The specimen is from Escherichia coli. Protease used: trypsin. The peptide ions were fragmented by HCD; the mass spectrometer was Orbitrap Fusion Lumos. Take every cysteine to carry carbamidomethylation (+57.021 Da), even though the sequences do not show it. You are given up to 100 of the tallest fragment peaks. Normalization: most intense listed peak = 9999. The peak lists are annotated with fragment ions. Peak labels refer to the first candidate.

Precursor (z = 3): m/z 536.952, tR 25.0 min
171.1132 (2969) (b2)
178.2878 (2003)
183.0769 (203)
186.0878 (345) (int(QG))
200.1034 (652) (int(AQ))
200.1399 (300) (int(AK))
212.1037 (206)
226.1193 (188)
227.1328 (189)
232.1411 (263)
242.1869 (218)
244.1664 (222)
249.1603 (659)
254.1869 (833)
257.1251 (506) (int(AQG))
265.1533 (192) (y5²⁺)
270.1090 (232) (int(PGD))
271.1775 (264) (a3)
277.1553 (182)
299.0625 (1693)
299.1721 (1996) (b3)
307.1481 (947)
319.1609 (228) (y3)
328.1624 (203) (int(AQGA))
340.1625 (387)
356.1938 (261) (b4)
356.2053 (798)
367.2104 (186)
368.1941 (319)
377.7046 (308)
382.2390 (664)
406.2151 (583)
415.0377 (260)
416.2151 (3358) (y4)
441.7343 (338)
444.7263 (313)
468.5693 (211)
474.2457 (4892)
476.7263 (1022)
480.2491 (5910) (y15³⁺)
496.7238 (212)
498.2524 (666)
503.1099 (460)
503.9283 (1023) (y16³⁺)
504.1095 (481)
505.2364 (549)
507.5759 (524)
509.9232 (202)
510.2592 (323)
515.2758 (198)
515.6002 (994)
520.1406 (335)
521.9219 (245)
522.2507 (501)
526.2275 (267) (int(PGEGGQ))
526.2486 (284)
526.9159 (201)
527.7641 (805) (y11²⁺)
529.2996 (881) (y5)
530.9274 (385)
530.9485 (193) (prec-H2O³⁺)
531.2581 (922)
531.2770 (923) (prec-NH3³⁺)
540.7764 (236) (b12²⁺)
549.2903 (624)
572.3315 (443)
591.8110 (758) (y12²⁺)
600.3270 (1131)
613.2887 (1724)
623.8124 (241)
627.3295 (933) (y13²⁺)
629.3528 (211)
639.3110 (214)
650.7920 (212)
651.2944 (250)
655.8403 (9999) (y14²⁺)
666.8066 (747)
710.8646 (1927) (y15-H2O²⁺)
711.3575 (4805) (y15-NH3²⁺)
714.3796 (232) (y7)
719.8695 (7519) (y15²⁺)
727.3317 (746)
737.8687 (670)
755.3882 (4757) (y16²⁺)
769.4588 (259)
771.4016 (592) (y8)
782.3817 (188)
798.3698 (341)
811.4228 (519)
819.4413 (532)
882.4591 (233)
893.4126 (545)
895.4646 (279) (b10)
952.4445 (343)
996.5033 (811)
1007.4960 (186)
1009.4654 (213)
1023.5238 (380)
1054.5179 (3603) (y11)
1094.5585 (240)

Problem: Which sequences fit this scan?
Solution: {"VAQGAKPGEGGQLPGDK": "99%"}
Likely co-fragmented peptide: RAGAPFGPGANPM[Oxidation]HGR [z=3] - y2 232.1411, b4 356.2053, b6 600.3270, y5 613.2887, y6 727.3317, y7 798.3698, b9 811.4228, b10 882.4591, y9 952.4445, b11 996.5033, y10 1009.4654